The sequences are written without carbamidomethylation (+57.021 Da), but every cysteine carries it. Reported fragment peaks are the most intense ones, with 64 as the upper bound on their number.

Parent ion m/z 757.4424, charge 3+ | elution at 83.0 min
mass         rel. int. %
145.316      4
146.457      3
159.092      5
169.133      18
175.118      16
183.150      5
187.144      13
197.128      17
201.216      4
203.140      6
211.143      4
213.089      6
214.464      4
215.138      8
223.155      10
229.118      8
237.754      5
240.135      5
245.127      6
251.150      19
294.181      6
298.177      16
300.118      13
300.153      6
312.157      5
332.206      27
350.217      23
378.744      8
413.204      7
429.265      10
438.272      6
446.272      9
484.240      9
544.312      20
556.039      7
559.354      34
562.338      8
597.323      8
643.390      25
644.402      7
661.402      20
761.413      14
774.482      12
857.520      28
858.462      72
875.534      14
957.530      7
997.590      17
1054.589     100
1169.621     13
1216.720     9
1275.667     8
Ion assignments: y1 at 175.118; y4 at 446.272; y5 at 559.354; y7 at 761.413; y8 at 858.462; y9 at 957.530; y10 at 1054.589; y11 at 1169.621; b2 at 251.150; b3 at 350.217; b6 at 661.402; b7 at 774.482; b8 at 875.534; b8 2+ at 438.272; b11 at 1216.720; y2-NH3 at 245.127; b3-H2O at 332.206; b4-H2O at 429.265; b6-H2O at 643.390; b7-H2O 2+ at 378.744; b8-H2O at 857.520; a2 at 223.155; VP-CO internal at 169.133; PL-CO internal at 183.150; LT-CO internal at 187.144; VP internal at 197.128; PL internal at 211.143; DP internal at 213.089; LT internal at 215.138; LD internal at 229.118; PVP internal at 294.181; PSD internal at 300.118; DIA internal at 300.153; DPV internal at 312.157; PSDI internal at 413.204; PSDIA internal at 484.240; PSDIAI internal at 597.323
Candidate sequences:
#1 HIVPLTLTLLDPVPSDIAISR, 99%
Calculated mass: 2269.3046 Da | Share of listed intensity explained: 84% | Organism: Madurella mycetomatis | Order taken from the database: H1-I2, P4-T6, S15-D16, A18-S20

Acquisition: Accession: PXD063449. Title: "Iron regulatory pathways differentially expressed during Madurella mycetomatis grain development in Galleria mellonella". Sample: Madurella mycetomatis. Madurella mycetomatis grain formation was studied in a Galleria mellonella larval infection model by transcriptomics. Experimental condition: strain: MM55; material: mycelia; treatment: iron limitation; time: 7 days; medium: iron-deplete yeast nitrogen base with glucose and glutamine, pH 6.5; extract: SDS lysate, FASP tryptic digest. The sample was digested using trypsin. Mass spectrometer: Q Exactive. Fragmentation method: HCD.